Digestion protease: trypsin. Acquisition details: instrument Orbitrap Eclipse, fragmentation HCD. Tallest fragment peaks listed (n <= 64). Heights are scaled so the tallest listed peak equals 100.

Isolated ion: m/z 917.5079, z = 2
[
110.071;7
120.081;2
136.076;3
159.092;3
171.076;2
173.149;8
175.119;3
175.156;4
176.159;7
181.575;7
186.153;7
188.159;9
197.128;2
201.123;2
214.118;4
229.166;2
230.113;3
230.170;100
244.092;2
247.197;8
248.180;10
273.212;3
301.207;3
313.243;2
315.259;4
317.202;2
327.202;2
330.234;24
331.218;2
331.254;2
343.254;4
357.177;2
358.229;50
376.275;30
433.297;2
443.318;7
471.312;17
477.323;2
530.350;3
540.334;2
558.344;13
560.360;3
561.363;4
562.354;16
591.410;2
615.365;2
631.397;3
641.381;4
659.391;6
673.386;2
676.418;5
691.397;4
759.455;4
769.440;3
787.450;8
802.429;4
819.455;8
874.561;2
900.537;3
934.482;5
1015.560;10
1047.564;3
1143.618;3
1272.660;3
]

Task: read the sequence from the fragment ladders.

Neutral precursor mass: 1833.001 Da, from m/z 917.5079 at charge 2+.

Beginning at water plus a proton (19.018), read the y ions from the C-terminus:
y1 376.275: +357.257 = K(+229.16)
y2 562.354: +186.079 = W
y3 691.397: +129.043 = E
y4 819.455: +128.058 = Q
y5 934.482: +115.027 = D
y6 1047.564: +113.082 = L/I
Remaining mass between the last y ion and MH+: 786.44 = residues not identified by this step

Starting from a proton (1.007), the b series reads from the N-terminus:
b1 358.229: +357.222 = Q with the terminal +229.16
b2 471.312: +113.083 = L/I
b3 558.344: +87.032 = S
b4 659.391: +101.047 = T
b5 787.450: +128.059 = Q
b6 900.537: +113.087 = L/I
b7 1015.560: +115.023 = D
b8 1143.618: +128.058 = Q
b9 1272.660: +129.042 = E
Final b -> MH+ less water: 543.34 = possibly K(+229.16) + W

The matching peptide is [TMT6plex]-QISTQLDQEWK[TMT6plex]; 1833.004 Da is its calculated mass. The mass differences alone cannot distinguish L from I.

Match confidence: confident
Peak assignments: {"imm. W": 159.09, "internal IS": 201.12, "internal TQ": 230.11, "tag ion": 230.17, "internal DQ": 244.09, "a(1)": 330.23, "internal QLD": 357.18, "b(1)": 358.23, "y(1)": 376.28, "a(2)": 443.32, "b(2)": 471.31, "a(3)": 530.35, "b(3)-H2O": 540.33, "b(3)": 558.34, "y(2)": 562.35, "a(4)": 631.40, "b(4)-H2O": 641.38, "b(4)": 659.39, "y(3)-H2O": 673.39, "y(3)": 691.40, "a(5)": 759.46, "b(5)-H2O": 769.44, "b(5)": 787.45, "y(4)-NH3": 802.43, "y(4)": 819.46, "b(6)": 900.54, "y(5)": 934.48, "b(7)": 1015.56, "y(6)": 1047.56, "b(8)": 1143.62, "b(9)": 1272.66}